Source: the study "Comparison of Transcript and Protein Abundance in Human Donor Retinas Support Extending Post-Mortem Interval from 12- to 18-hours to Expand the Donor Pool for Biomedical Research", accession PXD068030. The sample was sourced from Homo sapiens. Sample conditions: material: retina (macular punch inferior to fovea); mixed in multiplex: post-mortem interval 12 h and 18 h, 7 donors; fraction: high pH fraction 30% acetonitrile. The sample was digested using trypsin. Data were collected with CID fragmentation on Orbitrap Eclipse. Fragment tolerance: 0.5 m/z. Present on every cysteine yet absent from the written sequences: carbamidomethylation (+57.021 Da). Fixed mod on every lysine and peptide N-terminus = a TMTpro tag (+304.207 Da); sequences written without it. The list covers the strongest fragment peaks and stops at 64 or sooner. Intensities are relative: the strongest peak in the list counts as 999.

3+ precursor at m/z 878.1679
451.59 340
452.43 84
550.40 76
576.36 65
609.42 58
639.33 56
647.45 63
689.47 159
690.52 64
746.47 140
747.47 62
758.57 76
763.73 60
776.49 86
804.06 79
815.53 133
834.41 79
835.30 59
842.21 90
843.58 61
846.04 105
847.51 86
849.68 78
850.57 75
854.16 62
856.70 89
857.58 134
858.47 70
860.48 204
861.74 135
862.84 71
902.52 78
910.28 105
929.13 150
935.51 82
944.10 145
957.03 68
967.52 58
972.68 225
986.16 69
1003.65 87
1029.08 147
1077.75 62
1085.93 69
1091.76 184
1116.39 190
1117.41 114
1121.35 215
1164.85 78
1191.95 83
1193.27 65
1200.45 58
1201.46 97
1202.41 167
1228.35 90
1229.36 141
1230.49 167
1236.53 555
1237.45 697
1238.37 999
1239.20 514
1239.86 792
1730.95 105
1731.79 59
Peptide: SALLSVQYSSTSSDRPVVK
Match probability: 99%
Elemental formula: C103[13C]14H196N26[15N]4O37
Precursor mass error: +3.4 ppm
Cleavages seen: 11 of 18
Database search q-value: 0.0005
Source protein: Hepatic and glial cell adhesion molecule (HEPACAM, Q14CZ8)
Position in protein: 50-68
Organism: Homo sapiens
Precursor neutral mass: 2631.482 Da
Assigned peaks:
* 451.59 = y1
* 550.40 = y2
* 746.47 = y4
* 902.52 = y5
* 1191.95 = y8
* 815.53 = y12^2+
* 929.13 = y14^2+
* 972.68 = y15^2+
* 1029.08 = y16^2+
* 1085.93 = y17^2+
* 1121.35 = y18^2+
* 576.36 = b3
* 689.47 = b4
* 776.49 = b5
* 1003.65 = b7
* 1730.95 = b14
* 944.10 = b15^2+
* 1091.76 = b18^2+
* 758.57 = b5-H2O
* 847.51 = a6
* 452.43 = y1 iso1
* 747.47 = y4 iso1
* 1731.79 = b14 iso1